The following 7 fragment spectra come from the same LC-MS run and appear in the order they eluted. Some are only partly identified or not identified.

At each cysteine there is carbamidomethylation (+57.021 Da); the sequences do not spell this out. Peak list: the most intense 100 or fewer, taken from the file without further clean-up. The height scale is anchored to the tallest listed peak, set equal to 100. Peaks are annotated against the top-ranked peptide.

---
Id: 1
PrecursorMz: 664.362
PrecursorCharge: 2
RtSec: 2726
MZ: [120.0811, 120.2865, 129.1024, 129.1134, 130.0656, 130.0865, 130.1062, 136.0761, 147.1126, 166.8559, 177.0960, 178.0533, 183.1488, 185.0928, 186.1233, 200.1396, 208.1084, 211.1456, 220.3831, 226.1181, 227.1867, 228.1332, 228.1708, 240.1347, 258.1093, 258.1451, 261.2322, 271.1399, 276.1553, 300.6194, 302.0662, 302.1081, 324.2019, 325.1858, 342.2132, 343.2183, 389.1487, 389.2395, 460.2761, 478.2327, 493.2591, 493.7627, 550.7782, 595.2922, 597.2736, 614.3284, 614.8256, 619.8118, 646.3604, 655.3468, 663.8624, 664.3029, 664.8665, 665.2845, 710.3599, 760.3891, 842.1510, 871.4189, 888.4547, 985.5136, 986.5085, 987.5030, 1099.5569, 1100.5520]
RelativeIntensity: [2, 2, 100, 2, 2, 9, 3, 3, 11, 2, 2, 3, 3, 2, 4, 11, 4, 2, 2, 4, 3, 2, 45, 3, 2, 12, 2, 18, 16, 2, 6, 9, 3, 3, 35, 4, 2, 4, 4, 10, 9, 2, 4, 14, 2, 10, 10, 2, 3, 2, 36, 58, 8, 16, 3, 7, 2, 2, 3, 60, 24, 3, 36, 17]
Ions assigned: 129.1024: y1-H2O; 130.0865: y1-NH3; 147.1126: y1; 211.1456: b2-NH3; 226.1181: int(PQ); 228.1708: b2; 258.1451: y2-H2O; 276.1553: y2; 324.2019: b3-H2O; 325.1858: b3-NH3; 342.2132: b3; 343.2183: b3 13C; 389.2395: y3; 460.2761: y4; 493.2591: y8^2+; 493.7627: y8^2+ 13C; 597.2736: int(PQNWA); 614.3284: y10^2+; 614.8256: y10^2+ 13C; 646.3604: y5; 655.3468: precursor-NH3^2+; 663.8624: precursor^2+; 710.3599: int(PQNWAI); 888.4547: y7; 985.5136: y8; 986.5085: y8 13C; 1099.5569: y9; 1100.5520: y9 13C
Assignment: VKNPQNWAIEK selected as M+1 - confident, 99%
Elemental formula: C60H95N17O17
Share of listed intensity explained: 68%

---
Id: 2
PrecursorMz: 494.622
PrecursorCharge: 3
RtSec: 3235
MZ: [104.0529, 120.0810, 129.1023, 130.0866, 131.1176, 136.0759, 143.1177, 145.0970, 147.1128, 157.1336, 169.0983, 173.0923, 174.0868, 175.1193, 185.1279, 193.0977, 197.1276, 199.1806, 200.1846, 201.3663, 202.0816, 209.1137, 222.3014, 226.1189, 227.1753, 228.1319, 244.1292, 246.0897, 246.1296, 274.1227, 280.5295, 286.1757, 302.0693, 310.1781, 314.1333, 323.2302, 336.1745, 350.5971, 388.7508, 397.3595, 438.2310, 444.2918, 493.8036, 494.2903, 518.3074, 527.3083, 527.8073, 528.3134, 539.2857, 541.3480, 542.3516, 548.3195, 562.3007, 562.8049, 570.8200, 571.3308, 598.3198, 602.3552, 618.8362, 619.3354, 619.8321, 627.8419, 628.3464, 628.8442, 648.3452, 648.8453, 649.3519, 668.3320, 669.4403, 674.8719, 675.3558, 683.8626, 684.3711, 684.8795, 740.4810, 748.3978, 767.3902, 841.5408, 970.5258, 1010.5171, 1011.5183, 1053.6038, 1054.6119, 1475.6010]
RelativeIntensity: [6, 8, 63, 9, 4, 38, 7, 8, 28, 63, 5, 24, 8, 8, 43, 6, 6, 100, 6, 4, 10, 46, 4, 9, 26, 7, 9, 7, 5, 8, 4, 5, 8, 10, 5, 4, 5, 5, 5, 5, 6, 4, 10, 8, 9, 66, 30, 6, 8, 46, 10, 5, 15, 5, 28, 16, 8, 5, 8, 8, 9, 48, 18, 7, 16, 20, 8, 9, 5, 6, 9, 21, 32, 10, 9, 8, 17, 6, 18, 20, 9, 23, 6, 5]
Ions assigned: 175.1193: y1; 199.1806: a2; 200.1846: a2 13C; 227.1753: b2; 314.1333: int(PDT); 444.2918: y4; 494.2903: precursor^3+; 518.3074: y10-H2O^2+; 527.3083: y10^2+; 527.8073: y10^2+ 13C; 528.3134: y10^2+ 13C2; 541.3480: y5; 542.3516: y5 13C; 562.3007: y11-NH3^2+; 562.8049: y11-NH3^2+ 13C; 570.8200: y11^2+; 618.8362: y12-H2O^2+; 619.3354: y12-NH3^2+; 619.8321: y12-NH3^2+ 13C; 627.8419: y12^2+; 628.3464: y12^2+ 13C; 628.8442: y12^2+ 13C2; 669.4403: y6; 740.4810: y7; 1053.6038: y10; 1054.6119: y10 13C
Assignment: LLNSPDTAKPLGVR selected as M+1 - confident, 99%
Elemental formula: C65H113N19O20
Share of listed intensity explained: 40%

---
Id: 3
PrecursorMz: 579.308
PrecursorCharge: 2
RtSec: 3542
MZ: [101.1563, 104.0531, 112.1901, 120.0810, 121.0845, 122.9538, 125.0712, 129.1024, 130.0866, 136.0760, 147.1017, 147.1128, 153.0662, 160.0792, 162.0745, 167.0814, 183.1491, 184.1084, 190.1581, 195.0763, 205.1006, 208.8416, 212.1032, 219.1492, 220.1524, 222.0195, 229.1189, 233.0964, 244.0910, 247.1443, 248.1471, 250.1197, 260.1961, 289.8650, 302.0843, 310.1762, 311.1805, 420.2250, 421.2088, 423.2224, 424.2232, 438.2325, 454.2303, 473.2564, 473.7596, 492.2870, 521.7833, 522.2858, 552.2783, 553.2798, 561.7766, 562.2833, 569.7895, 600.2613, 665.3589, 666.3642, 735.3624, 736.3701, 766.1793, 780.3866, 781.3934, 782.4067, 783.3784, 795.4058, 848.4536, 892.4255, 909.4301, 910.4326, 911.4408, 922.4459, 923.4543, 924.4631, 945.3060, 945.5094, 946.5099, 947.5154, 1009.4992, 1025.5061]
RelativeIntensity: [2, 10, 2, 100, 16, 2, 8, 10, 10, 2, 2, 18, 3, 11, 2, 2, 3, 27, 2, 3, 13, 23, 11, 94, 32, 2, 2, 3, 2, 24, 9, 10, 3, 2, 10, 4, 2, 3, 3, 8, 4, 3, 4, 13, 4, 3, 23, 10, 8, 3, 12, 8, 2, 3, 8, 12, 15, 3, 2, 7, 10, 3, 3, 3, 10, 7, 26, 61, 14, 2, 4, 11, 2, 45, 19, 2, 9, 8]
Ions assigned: 104.0531: Imm-M; 129.1024: y1-H2O; 130.0866: y1-NH3; 147.1128: y1; 184.1084: a2; 195.0763: b2-NH3; 212.1032: b2; 260.1961: y2; 454.2303: int(PINE); 473.2564: y8^2+; 473.7596: y8^2+ 13C; 492.2870: y4; 521.7833: y9^2+; 522.2858: y9^2+ 13C; 735.3624: y6; 736.3701: y6 13C; 848.4536: y7; 945.5094: y8; 946.5099: y8 13C; 947.5154: y8 13C2
Assignment: NPPINETMLK selected as M+1 - confident, 99%
Elemental formula: C50H85N13O16S
Share of listed intensity explained: 28%

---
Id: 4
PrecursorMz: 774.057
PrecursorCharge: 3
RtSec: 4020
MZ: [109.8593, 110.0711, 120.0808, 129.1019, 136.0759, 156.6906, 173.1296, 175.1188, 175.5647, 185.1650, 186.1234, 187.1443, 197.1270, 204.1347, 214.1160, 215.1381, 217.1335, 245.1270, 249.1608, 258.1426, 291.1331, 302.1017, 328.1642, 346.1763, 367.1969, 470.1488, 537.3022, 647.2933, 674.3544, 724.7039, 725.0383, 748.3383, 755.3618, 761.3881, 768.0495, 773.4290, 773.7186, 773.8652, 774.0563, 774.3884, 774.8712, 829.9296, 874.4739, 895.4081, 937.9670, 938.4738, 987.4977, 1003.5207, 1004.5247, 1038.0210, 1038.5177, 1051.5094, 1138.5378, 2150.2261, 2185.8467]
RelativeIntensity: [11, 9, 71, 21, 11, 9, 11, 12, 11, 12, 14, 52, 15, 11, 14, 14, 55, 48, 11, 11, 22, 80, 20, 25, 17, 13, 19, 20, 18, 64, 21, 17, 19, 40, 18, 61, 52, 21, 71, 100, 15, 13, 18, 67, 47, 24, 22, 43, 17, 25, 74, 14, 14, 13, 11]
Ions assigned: 110.0711: Imm-H; 120.0808: Imm-F; 129.1019: y1-H2O; 136.0759: Imm-Y; 186.1234: y2-H2O; 204.1347: y2; 217.1335: a2; 245.1270: b2; 258.1426: int(EK); 328.1642: b3-H2O; 346.1763: b3; 367.1969: y3; 537.3022: y5; 674.3544: y6; 724.7039: y20^3+; 725.0383: y20^3+ 13C; 761.3881: y7; 768.0495: precursor-NH3^3+; 773.7186: precursor^3+; 774.0563: precursor^3+ 13C; 774.3884: precursor^3+ 13C2; 829.9296: y15^2+; 874.4739: y8; 937.9670: y17^2+; 938.4738: y17^2+ 13C; 987.4977: y18^2+; 1003.5207: y9; 1004.5247: y9 13C; 1038.0210: y19^2+; 1038.5177: y19^2+ 13C
Assignment: FPTVTDEKGNQVELSHGLYGK selected as M+1 - confident, 99%
Elemental formula: C103H159N27O34
Share of listed intensity explained: 64%

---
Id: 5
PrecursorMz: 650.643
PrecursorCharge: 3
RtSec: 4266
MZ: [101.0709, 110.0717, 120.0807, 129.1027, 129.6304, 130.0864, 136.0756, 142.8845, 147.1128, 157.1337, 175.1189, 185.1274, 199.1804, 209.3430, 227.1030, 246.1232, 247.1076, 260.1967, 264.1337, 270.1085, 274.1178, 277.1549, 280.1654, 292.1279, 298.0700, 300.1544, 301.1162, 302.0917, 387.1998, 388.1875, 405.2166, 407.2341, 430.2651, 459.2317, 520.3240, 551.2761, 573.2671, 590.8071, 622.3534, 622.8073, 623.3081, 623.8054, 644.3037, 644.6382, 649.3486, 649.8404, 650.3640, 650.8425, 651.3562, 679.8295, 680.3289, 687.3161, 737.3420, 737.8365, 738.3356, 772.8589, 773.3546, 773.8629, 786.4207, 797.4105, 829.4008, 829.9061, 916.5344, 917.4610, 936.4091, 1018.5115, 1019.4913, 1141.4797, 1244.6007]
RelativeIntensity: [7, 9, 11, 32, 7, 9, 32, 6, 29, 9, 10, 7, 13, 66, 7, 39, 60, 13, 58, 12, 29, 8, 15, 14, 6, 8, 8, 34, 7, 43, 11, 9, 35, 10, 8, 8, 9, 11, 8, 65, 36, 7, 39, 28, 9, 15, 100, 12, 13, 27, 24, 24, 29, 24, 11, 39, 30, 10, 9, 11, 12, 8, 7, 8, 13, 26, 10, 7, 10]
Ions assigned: 101.0709: a1; 110.0717: Imm-H; 129.1027: y1-H2O; 130.0864: y1-NH3; 136.0756: Imm-Y; 147.1128: y1; 157.1337: int(LA-CO); 185.1274: int(LA); 227.1030: int(PE); 260.1967: y2; 264.1337: a2; 274.1178: b2-H2O; 277.1549: int(YL); 292.1279: b2; 300.1544: int(LAD); 301.1162: int(ADN); 387.1998: b3-H2O; 388.1875: b3-NH3; 405.2166: b3; 407.2341: y3; 459.2317: y7^2+; 520.3240: y4; 573.2671: b5-H2O; 590.8071: y10-CH4SO^2+; 622.8073: y10^2+; 623.3081: y10^2+ 13C; 623.8054: y10^2+ 13C2; 644.3037: precursor-H2O^3+; 644.6382: precursor-H2O^3+ 13C; 679.8295: y11^2+; 680.3289: y11^2+ 13C; 687.3161: b6-H2O; 737.3420: y12^2+; 772.8589: y13^2+; 773.3546: y13^2+ 13C; 773.8629: y13^2+ 13C2; 786.4207: y6; 829.4008: y14^2+; 829.9061: y14^2+ 13C; 917.4610: y7; 1018.5115: y8; 1244.6007: y10
Assignment: QYLADNPETMHEIM(+15.99)LK selected as M+1 - confident, 99%
Elemental formula: C84H133N21O28S2
Share of listed intensity explained: 59%

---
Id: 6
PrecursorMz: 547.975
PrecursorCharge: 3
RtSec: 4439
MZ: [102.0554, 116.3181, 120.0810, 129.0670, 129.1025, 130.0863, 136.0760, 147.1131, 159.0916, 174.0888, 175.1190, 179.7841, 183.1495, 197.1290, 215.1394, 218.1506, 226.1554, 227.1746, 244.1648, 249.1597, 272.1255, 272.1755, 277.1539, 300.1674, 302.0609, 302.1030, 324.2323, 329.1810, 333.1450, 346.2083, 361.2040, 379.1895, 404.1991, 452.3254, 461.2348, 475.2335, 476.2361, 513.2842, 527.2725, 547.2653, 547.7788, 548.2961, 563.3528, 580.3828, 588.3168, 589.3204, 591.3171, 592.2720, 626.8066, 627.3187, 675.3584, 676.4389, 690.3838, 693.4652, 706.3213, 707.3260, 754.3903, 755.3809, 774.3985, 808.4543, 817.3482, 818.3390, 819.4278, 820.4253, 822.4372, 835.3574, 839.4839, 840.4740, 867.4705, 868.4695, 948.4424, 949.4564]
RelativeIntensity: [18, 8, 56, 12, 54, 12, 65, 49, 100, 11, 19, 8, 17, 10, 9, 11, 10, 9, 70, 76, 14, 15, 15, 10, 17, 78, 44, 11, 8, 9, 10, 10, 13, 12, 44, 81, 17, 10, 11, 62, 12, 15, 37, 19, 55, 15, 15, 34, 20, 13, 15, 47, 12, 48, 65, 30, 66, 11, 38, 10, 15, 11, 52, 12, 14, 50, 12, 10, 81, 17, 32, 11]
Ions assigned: 102.0554: Imm-E; 129.1025: y1-H2O; 130.0863: y1-NH3; 147.1131: y1; 218.1506: y2; 329.1810: y3-NH3; 346.2083: y3; 452.3254: int(LKPI); 461.2348: y4; 563.3528: b5-NH3; 580.3828: b5; 592.2720: y5; 676.4389: b6-NH3; 693.4652: b6; 706.3213: y6; 707.3260: y6 13C; 817.3482: y7-H2O; 818.3390: y7-NH3; 835.3574: y7; 948.4424: y8
Assignment: QLKPIILENMDQAK selected as M+1 - confident, 99%
Elemental formula: C72H125N19O22S
Share of listed intensity explained: 30%

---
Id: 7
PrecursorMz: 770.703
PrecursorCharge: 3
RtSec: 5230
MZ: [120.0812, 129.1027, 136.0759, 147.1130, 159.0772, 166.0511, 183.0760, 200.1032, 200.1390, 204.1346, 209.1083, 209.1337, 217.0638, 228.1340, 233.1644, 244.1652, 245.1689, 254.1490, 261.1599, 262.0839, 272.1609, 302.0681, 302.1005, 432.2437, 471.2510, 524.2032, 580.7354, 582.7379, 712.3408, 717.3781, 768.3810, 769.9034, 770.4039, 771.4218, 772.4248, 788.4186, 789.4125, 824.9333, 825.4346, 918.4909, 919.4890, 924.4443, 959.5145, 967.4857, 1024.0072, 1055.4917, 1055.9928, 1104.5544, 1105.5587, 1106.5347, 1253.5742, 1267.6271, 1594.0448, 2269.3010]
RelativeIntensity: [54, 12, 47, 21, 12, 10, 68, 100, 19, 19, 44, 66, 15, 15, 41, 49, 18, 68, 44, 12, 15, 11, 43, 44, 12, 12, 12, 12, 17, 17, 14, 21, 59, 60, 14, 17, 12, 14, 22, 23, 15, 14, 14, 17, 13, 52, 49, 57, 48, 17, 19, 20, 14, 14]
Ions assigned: 120.0812: Imm-F; 129.1027: y1-H2O; 147.1130: y1; 204.1346: y2; 262.0839: b2; 432.2437: y4; 768.3810: y13^2+; 824.9333: y14^2+; 825.4346: y14^2+ 13C; 967.4857: y17^2+
Assignment: M(+15.99)NDGDILLVENTRFEDLDGK - tentative, 55%; else M(+15.99)NN(+0.98)GDILLVENTRFEDLDGK - doubtful, 30%

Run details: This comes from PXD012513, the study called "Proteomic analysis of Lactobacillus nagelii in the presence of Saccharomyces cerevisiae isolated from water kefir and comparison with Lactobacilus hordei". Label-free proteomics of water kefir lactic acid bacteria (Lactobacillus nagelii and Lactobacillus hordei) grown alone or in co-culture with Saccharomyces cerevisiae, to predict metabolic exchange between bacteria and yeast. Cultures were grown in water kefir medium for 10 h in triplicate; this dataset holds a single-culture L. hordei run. Sample conditions: organism: Liquorilactobacillus hordei; strain: TMW 1.1822; material: whole culture cells; treatment: none (single culture); time: 10 hour; medium: water kefir medium. The peptides come from proteins digested with trypsin. Instrument and fragmentation method: Q Exactive HF, HCD.